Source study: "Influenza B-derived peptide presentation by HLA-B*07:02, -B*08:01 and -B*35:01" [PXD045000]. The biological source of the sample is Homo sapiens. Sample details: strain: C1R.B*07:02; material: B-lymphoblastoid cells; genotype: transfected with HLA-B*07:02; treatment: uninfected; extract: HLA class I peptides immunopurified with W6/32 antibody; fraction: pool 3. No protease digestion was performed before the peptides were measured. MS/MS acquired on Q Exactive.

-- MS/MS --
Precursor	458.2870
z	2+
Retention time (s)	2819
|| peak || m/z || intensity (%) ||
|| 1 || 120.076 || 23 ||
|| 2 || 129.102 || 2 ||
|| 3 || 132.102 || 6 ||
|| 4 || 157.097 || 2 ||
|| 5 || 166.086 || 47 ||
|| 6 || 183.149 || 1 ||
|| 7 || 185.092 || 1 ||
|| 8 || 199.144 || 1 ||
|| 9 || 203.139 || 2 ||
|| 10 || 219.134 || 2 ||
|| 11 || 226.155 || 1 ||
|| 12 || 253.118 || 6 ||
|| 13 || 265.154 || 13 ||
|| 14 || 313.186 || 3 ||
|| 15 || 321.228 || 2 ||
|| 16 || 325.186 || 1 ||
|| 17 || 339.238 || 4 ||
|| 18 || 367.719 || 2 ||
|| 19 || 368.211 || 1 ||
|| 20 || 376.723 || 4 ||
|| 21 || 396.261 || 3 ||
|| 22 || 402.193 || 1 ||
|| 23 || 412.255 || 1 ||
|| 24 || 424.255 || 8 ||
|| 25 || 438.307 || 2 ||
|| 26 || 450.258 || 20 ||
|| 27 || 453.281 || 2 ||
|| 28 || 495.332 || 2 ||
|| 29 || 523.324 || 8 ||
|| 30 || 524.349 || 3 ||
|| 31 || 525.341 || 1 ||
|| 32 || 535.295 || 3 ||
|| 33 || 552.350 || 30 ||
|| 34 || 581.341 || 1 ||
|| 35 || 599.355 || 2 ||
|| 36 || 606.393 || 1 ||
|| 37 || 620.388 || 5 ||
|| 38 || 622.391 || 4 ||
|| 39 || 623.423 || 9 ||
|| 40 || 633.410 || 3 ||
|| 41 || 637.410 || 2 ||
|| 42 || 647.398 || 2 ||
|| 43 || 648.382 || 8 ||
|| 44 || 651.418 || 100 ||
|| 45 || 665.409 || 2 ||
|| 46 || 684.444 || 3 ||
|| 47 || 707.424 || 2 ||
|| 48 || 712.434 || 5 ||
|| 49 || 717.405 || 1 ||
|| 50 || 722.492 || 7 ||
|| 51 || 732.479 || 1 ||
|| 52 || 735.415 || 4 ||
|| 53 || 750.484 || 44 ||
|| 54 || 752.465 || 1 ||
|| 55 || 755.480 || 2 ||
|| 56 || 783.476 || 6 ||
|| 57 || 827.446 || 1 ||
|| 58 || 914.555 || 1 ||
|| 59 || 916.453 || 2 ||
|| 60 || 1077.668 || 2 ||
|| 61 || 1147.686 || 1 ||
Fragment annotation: 166.09 y1+; 265.15 y2+; 226.16 b2+; 339.24 b3+; 396.26 b4+; 453.28 b5+; 552.35 b6+; 651.42 b7+; 750.48 b8+; 321.23 b3-H2O+; 633.41 b7-H2O+; 732.48 b8-H2O+; 623.42 a7+; 722.49 a8+; 129.10 internal-GV-CO; 157.10 internal-GV; 199.14 internal-VV; 313.19 internal-GGVV; 325.19 internal-PIGG; 424.26 internal-PIGGV; 523.32 internal-PIGGVV
Matches:
- KPIGGVVVF, probability 0.99
Mods: none | Calculated mass: 914.5589 Da | Error: +0.6 ppm | Intensity explained: 67% | Cleavages seen: 7 of 8 | Taxon: Homo sapiens | Stretches of unproven order: K1-P2